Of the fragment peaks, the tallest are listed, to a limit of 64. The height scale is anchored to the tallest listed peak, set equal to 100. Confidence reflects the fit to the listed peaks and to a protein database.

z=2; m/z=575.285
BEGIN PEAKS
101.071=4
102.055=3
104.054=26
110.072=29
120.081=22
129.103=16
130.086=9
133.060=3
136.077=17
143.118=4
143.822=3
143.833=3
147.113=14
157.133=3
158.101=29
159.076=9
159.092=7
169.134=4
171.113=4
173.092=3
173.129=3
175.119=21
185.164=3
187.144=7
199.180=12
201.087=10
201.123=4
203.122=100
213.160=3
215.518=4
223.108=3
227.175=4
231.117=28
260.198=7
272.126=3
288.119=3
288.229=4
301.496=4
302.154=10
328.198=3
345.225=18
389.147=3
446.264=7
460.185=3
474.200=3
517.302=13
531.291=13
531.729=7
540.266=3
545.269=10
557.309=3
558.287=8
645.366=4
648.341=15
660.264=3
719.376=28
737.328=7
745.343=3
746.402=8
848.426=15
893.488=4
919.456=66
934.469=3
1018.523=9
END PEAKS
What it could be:
  MVAEAMAE(+57.02)LK [90%]
Modifications: carbamidomethylation on E8
Chemical formula: C48H84N12O16S2
Share of listed intensity explained: 56%
Cleavages seen: 9 of 9
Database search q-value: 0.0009
Species: Gallus gallus
Neutral mass: 1148.555 Da
Stretches of unproven order: none
Labelled peaks: 203.122 (a2), 919.456 (y8), 719.376 (y6), 231.117 (b2), 104.054 (Imm-M), 129.103 (y1-18), 848.426 (y7), 648.341 (y5), 147.113 (y1), 517.302 (y4), 302.154 (b3), 201.087 (AE internal), 1018.523 (y9), 130.086 (y1-17), 260.198 (y2), 446.264 (y3), 171.113 (VA internal), 143.118 (VA-28 internal), 272.126 (AEA internal), 460.185 (AMAE(+57.02) internal), 173.092 (AE-28 internal), 389.147 (MAE(+57.02) internal), 102.055 (Imm-E)

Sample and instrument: Experimental condition: organism: Gallus gallus; fraction: high-pH fraction 7. Proteolysis: trypsin. Data were collected with HCD fragmentation on Q Exactive.